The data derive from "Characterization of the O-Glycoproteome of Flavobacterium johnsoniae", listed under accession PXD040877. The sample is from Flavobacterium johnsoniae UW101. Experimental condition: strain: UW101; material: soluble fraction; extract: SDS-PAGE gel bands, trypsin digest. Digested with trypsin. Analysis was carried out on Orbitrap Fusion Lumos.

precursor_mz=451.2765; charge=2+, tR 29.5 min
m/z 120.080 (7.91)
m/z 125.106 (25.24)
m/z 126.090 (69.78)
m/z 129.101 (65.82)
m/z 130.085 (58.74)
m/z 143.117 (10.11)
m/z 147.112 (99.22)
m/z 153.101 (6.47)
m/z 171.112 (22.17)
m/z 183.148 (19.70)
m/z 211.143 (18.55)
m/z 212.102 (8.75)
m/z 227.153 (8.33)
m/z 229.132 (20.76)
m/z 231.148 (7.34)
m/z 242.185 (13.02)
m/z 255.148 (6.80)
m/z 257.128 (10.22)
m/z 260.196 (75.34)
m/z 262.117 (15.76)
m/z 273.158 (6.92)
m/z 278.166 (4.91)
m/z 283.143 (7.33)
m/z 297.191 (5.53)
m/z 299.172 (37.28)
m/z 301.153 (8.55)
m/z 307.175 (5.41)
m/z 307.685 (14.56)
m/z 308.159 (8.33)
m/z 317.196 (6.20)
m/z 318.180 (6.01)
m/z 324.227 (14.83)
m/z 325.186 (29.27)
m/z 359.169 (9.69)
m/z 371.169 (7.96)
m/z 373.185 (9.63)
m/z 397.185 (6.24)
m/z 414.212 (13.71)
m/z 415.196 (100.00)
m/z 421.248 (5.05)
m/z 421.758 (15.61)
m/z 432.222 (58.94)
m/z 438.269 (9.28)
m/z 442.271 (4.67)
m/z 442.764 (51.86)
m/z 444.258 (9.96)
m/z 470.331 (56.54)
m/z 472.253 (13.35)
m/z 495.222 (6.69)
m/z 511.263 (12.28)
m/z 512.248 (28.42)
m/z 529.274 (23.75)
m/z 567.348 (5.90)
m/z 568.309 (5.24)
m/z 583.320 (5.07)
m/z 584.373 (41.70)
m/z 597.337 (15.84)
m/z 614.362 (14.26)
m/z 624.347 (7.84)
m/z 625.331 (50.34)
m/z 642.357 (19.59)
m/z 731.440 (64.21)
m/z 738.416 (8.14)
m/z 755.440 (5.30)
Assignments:
y_1 +K	147.11
y_2 +L	260.20
y_4 +PI	470.33
y_5 +N	584.37
y_6 +F	731.44
b_1 +(ac)-K	171.11
b_2 +F	318.18
b_3 +N	432.22
b_4 +P	529.27
b_5 +I	642.36
b_6 +L	755.44
y_1-18	129.10
y_1-17	130.09
y_2-18	242.19
y_4-17^2	227.15
y_5-17	567.35
b_2-17	301.15
b_3-18	414.21
b_3-17	415.20
b_4-18	511.26
b_4-17	512.25
b_5-18	624.35
b_5-17	625.33
b_6-17	738.42
a_1	143.12
a_5	614.36
p-18^2	442.27
p-17^2	442.76
int. PI-28	183.15
int. PI	211.14
int. NP	212.10
int. FN	262.12
int. PIL	324.23
int. NPI	325.19
int. FNP	359.17
int. NPIL	438.27
int. FNPI	472.25
Imm-F	120.08
Top hit: (ac)-KFNPILK
ID confidence: uncertain, 60%
Alternatives: (ac)-KFNPLLK [outside chance, 30%]
These differ only by I and L, which have the same mass.
Measured neutral mass: 900.538 Da